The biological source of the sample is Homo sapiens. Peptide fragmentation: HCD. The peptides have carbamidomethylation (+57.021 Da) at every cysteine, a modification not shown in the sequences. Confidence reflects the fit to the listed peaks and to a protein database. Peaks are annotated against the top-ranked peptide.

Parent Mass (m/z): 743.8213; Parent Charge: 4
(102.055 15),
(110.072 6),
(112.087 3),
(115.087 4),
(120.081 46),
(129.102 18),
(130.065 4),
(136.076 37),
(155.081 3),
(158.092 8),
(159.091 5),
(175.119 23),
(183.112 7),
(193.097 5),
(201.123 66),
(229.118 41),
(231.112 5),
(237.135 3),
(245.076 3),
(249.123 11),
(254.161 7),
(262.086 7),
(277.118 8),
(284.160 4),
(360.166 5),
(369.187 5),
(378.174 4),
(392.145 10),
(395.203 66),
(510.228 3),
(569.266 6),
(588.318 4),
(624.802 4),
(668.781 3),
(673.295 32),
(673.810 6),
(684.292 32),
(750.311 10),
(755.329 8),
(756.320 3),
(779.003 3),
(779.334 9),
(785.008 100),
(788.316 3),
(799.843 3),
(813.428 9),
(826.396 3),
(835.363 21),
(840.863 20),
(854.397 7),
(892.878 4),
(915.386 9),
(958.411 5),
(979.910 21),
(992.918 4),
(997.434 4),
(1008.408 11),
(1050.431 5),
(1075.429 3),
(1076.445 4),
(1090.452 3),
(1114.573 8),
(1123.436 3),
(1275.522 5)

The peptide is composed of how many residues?
Its length is 25 residues.

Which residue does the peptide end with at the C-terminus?
Arginine (R).

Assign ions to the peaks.
175.12 y1 | 395.20 y3 | 510.23 y4 | 673.30 y5 | 788.32 y6 | 1008.41 y8 | 1123.44 y9 | 668.78 y11++ | 750.31 y12++ | 799.84 y13++ | 835.36 y14++ | 892.88 y15++ | 992.92 y17++ | 1050.43 y18++ | 785.01 y20+++ | 915.39 y23+++ | 229.12 b2 | 158.09 y1-NH3 | 378.17 y3-NH3 | 201.12 a2 | 245.08 internal ED | 249.12 internal EF-CO | 254.16 internal PR | 277.12 internal EF | 369.19 internal DPR | 392.15 internal FED | 569.27 internal PRDAE | 684.29 internal PRDAED | 102.06 Imm-E | 112.09 Imm-R-NH3 | 120.08 Imm-F | 136.08 Imm-Y

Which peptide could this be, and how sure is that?
#1 VEFEDPRDAEDAVYGRDGYDYDGYR	high, 99%

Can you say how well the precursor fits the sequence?
A theoretical m/z of 743.8206 puts the error at +0.9 ppm.

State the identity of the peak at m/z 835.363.
m/z: 835.363 | Ion: y14++ | Description: the last 14 residues (AVYGRDGYDYDGYR), charge 2+

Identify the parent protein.
Serine/arginine-rich splicing factor 1 (SRSF1, Q07955), residues 59 to 83.

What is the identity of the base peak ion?
m/z 785.008 corresponds to y20+++, i.e. the last 20 residues (PRDAEDAVYGRDGYDYDGYR), charge 3+.